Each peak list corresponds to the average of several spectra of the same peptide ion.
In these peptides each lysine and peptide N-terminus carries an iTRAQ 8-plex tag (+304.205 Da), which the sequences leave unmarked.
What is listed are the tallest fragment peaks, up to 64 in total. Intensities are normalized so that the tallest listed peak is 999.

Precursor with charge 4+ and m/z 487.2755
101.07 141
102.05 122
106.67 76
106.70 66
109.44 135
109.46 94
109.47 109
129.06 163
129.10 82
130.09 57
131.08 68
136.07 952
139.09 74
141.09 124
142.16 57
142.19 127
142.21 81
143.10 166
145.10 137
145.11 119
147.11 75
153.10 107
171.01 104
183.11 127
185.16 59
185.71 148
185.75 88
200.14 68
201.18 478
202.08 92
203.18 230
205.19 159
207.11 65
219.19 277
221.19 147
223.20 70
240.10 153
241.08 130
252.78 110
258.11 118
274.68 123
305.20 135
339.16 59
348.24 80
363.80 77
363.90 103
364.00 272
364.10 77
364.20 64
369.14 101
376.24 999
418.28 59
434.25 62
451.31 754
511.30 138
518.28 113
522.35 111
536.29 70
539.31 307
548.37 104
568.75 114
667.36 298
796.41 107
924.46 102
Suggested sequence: AYQEQVLSNSAK
Conf.: firm, 99%
PTMs: only the fixed ones | Formula: C71[13C]14H140N22[15N]2O27 | Theoretical neutral mass: 1945.0730 Da | Intensity explained: 40% | Species: Arabidopsis thaliana
Fragment annotation:
101.07  Imm-Q
102.05  Imm-E
136.07  Imm-Y
305.20  whole tag
376.24  b1
451.31  y1
522.35  y2
539.31  b2
667.36  b3
796.41  b4
924.46  b5

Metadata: Organism(s): Arabidopsis thaliana. Peptide fragmentation: HCD.